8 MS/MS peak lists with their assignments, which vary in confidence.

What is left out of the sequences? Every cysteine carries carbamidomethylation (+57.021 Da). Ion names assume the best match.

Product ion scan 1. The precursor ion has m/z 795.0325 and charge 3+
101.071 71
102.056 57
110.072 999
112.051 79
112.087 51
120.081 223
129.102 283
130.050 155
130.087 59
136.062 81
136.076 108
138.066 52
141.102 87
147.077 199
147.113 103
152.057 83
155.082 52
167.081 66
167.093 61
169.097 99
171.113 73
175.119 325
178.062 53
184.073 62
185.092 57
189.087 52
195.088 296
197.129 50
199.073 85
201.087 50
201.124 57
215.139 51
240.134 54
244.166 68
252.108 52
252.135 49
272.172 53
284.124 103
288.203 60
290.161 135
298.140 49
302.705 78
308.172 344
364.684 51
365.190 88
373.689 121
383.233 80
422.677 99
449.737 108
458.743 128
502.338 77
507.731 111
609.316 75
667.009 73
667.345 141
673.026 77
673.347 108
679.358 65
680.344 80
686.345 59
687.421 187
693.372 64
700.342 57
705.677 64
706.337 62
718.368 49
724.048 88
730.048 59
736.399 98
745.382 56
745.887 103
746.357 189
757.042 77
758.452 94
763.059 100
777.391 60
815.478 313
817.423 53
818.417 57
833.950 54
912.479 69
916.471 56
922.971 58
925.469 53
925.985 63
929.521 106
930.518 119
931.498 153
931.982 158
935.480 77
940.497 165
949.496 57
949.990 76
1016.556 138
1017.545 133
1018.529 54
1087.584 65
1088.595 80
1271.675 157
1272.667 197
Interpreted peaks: H immonium = 110.072 | b3 = 308.172 | y1 = 175.119 | y8 = 815.478 | y13 isotope = 1272.667 | y6 = 687.421 | y13 = 1271.675 | y10 = 1016.556 | b3-18 = 290.161 | y10 isotope = 1017.545 | y9 isotope = 930.518 | b10-98^2+ = 507.731 | y9 = 929.521 | y7 = 758.452 | b4 = 365.190 | y11 isotope = 1088.595 | y4 = 502.338 | b2 = 171.113 | Q immonium = 101.071 | y9-17 = 912.479 | y11 = 1087.584 | y2 = 288.203 | y17-98^2+ = 833.950 | int. GHG = 252.108 | R-17 immonium = 112.087
Proposed peptide: LGHGSS[+79.9663]LRGS[+79.9663]PSASNGAGQTLLR
ID confidence: 0.60
Also possible: LGHGS[+79.9663]SLRGS[+79.9663]PSASNGAGQTLLR, 0.35
Same sequence; the site is what is uncertain.
Neutral mass: 2382.076 Da

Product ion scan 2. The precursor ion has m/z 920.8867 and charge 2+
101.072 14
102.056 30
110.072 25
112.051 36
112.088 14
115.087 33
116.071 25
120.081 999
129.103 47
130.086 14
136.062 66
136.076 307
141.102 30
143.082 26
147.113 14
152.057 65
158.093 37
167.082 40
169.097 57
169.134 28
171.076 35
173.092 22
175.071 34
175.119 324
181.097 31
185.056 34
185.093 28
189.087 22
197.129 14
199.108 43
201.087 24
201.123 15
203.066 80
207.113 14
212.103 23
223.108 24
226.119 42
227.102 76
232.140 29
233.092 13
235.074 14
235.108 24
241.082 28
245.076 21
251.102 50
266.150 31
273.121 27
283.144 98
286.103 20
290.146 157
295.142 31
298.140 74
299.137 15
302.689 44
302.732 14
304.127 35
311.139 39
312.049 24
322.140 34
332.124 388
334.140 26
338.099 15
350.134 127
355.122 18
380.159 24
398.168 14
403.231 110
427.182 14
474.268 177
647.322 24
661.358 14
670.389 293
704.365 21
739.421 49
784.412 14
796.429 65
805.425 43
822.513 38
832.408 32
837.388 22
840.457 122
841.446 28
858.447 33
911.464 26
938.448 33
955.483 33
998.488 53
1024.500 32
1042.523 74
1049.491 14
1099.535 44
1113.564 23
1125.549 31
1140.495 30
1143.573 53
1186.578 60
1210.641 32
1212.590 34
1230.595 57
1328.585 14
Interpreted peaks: F immonium = 120.081 | b3-18 = 332.124 | y1 = 175.119 | Y immonium = 136.076 | y6 = 670.389 | y4 = 474.268 | y2 = 290.146 | b3 = 350.134 | y8-98 = 840.457 | y3 = 403.231 | int. FY-28 = 283.144 | b2 = 203.066 | y10-98 = 1042.523 | y12-98 = 1230.595 | y11-98 = 1143.573 | int. YS = 251.102 | int. FY = 311.139 | y1-17 = 158.093 | int. ST-18 = 171.076 | a2 = 175.071 | b2-18 = 185.056 | a3 = 322.140 | y9-98 = 955.483 | y10 = 1140.495 | int. PV-28 = 169.134 | y8-98 isotope = 841.446 | y2-17 = 273.121 | int. YS-28 = 223.108 | int. SF = 235.108 | int. SFY-18 = 380.159 | y7 = 837.388 | int. ST = 189.087 | int. SFY = 398.168 | y12 = 1328.585 | R-17 immonium = 112.088 | int. SF-28 = 207.113 | int. PV = 197.129 | int. YS-18 = 233.092
Proposed peptide: DSFYSTSDTS[+79.9663]PVAIDR
ID confidence: 0.99
Also possible: nothing close
PTMs: phosphorylation on S10
Precursor error: +1.3 ppm
Matched intensity: 67%
Neutral mass: 1839.759 Da

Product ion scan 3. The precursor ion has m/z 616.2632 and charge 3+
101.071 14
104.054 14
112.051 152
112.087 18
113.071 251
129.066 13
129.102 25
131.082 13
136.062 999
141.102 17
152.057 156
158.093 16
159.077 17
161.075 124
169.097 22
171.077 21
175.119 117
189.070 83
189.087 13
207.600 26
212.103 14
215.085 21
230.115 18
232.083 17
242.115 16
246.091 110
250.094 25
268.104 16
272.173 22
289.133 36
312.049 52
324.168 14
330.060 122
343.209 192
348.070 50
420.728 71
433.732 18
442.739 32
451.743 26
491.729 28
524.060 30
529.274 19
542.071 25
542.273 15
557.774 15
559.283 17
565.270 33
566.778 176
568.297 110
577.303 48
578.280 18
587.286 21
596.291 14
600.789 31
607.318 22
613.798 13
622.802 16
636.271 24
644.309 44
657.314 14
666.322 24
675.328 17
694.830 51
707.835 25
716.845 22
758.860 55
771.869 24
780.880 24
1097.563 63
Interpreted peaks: y3 = 343.209 | a2 = 161.075 | y1 = 175.119 | b3 = 246.091 | b2 = 189.070 | y9-98^2+ = 442.739 | y9^2+ = 491.729 | y17-98^2+ = 780.880 | y14-98^2+ = 666.322 | y12^2+ = 636.271 | y15-98^2+ = 716.845 | y12-98^2+ = 587.286 | R-17 immonium = 112.087 | int. GAT = 230.115 | y13-98^2+ = 622.802 | y1-17 = 158.093 | int. GAT-18 = 212.103 | M immonium = 104.054
Proposed peptide: GMGATSASSDGSGRTT[+79.9663]PAR
ID confidence: 0.60
Also possible: GMGATSASSDGS[+79.9663]GRTTPAR, 0.20; GMGATSASSDGSGRT[+79.9663]TPAR, 0.10
Same sequence; the site is what is uncertain.
Neutral mass: 1845.768 Da

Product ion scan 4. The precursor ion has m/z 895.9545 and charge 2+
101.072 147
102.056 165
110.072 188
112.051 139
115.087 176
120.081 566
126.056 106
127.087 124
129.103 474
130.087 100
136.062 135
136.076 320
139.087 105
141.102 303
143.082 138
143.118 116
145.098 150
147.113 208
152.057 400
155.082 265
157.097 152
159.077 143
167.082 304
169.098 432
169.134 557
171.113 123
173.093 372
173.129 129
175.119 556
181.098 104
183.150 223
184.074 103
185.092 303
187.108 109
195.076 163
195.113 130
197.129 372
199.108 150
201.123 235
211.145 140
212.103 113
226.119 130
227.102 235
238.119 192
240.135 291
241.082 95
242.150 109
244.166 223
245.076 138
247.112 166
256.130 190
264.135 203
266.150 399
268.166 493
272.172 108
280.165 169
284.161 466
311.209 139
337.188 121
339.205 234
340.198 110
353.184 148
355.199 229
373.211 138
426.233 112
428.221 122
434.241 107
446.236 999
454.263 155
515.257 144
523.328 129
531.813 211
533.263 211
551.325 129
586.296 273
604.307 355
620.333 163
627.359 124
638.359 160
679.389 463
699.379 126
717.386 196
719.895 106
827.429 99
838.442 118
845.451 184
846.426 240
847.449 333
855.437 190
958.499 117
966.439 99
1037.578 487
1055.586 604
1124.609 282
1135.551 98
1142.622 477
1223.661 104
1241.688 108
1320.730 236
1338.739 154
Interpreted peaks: y4 = 446.236 | y10 = 1055.586 | y1 = 175.119 | b3-18 = 268.166 | y10-18 = 1037.578 | y11 = 1142.622 | int. PVS = 284.161 | int. PVS-18 = 266.150 | b2 = 173.093 | y6 = 604.307 | y11-18 = 1124.609 | y6-18 = 586.296 | b2-18 = 155.082 | y13-18 = 1320.730 | int. PIQ = 339.205 | b4-98 = 355.199 | y5 = 533.263 | y7 = 717.386 | int. ASP-18 = 238.119 | int. ASP = 256.130 | y8 = 845.451 | y13 = 1338.739 | a2 = 145.098 | Q immonium = 101.072 | y5-18 = 515.257 | b6-98 = 551.325 | int. PIQIA = 523.328 | y7-18 = 699.379 | y4-18 = 428.221 | int. SPIQ = 426.233 | y12 = 1241.688
Proposed peptide: ATLS[+79.9663]PVSPIQIASPSSR
ID confidence: 0.90
Also possible: ATLSPVS[+79.9663]PIQIASPSSR, 0.05
Same sequence; the site is what is uncertain.
PTMs: phosphorylation on S4
Precursor error: -1.7 ppm
Matched intensity: 41%
Neutral mass: 1789.894 Da

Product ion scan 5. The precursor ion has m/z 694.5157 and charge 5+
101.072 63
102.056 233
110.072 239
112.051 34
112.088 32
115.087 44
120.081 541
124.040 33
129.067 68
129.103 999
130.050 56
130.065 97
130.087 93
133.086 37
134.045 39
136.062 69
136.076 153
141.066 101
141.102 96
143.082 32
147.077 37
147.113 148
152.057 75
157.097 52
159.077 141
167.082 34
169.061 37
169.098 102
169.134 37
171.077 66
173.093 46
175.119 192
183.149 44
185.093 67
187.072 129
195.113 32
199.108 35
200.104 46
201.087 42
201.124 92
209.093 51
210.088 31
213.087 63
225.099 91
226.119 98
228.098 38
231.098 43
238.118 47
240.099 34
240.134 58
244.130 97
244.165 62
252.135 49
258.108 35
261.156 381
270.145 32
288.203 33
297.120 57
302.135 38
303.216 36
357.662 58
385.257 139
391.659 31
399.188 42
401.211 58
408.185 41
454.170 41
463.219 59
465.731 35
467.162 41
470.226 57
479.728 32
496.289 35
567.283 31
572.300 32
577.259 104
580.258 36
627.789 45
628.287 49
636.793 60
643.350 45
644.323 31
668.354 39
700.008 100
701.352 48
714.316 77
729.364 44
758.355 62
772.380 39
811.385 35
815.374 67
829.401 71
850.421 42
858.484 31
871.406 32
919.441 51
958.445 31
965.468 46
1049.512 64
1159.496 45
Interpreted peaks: nothing assigned
Proposed peptide: no confident match
Neutral mass: 3467.542 Da

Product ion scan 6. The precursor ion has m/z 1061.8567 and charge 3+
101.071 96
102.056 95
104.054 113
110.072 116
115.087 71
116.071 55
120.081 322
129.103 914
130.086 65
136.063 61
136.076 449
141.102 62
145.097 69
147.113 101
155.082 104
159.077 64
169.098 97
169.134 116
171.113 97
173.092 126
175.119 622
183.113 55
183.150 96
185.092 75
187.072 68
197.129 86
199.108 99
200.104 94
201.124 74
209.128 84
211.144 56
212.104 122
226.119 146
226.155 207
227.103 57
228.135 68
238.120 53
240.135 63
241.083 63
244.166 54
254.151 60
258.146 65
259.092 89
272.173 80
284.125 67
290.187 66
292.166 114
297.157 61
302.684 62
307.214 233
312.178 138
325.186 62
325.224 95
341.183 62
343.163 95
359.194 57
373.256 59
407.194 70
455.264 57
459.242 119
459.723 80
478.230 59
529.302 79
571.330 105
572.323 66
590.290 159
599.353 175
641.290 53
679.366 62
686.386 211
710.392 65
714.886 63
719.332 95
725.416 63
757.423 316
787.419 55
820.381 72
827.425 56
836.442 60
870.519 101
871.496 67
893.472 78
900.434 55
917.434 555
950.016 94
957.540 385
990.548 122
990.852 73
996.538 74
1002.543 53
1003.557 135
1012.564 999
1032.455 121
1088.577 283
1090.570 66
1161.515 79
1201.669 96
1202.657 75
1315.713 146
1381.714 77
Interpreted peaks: nothing assigned
Proposed peptide: unknown
Neutral mass: 3182.548 Da

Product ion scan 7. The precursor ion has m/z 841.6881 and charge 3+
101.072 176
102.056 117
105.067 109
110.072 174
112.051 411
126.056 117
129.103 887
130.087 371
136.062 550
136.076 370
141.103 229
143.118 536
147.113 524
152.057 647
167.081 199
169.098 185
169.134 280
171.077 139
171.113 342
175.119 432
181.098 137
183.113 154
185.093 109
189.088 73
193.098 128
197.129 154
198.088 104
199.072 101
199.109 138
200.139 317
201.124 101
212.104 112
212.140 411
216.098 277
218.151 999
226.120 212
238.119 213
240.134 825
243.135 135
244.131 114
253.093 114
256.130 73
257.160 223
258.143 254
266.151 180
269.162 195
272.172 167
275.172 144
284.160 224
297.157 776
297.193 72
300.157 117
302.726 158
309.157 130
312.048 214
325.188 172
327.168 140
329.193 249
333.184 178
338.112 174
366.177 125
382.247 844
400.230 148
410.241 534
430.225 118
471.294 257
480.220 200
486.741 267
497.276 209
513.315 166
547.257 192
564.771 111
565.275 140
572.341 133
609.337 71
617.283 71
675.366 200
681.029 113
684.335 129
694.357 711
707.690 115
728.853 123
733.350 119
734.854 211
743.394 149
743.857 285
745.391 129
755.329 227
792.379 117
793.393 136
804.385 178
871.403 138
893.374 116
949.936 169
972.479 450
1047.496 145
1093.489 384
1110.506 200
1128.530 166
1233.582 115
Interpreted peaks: nothing assigned
Proposed peptide: not identified
Neutral mass: 2522.042 Da

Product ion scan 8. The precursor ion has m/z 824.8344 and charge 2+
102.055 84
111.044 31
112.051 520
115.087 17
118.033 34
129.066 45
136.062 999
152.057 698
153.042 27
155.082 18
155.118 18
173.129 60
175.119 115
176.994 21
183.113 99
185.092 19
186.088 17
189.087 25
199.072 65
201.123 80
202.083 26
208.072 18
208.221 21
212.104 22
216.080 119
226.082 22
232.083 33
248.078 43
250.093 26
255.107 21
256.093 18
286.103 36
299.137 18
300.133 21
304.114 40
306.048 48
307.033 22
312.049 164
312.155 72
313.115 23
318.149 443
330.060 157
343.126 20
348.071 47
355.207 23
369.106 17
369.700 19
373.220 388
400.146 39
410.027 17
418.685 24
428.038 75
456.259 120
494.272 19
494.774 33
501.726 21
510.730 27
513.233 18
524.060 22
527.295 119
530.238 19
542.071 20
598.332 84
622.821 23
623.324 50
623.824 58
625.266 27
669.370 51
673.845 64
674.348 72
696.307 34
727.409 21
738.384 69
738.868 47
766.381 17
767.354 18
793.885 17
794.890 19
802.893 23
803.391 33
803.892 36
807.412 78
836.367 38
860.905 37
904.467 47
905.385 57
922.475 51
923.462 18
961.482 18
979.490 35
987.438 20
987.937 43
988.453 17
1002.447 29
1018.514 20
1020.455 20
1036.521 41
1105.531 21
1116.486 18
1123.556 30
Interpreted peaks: y3 = 373.220 | y4-98 = 456.259 | y5-98 = 527.295 | y1 = 175.119 | b2-18 = 183.113 | y6-98 = 598.332 | E immonium = 102.055 | b2 = 201.123 | b3-18 = 312.155 | a2 = 173.129 | y7-98 = 669.370 | int. SES = 304.114 | y8-98 = 836.367 | int. SES-18 = 286.103 | y6 = 696.307 | y10-98^2+ = 510.730 | y5 = 625.266 | int. SGG = 202.083 | y8-98^2+ = 418.685 | y3-18 = 355.207 | int. GGP = 212.104 | y10-98 = 1020.455 | b6-18 = 513.233 | int. SGGP = 299.137
Proposed peptide: LSESGGPSS[+79.9663]AAAT[+79.9663]PTR
ID confidence: 0.65
Also possible: LSES[+79.9663]GGPSSAAAT[+79.9663]PTR, 0.15; LSESGGPS[+79.9663]SAAAT[+79.9663]PTR, 0.10
Same sequence; the site is what is uncertain.
Neutral mass: 1647.654 Da

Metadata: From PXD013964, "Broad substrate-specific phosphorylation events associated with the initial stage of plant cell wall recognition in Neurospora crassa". The sample analysed here came from Neurospora crassa. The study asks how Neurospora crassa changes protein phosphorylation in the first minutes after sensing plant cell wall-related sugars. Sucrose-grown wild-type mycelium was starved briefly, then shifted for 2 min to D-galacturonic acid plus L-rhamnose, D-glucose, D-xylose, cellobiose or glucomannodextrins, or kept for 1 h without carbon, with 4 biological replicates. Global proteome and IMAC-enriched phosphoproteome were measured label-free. Spectra were acquired on Q Exactive.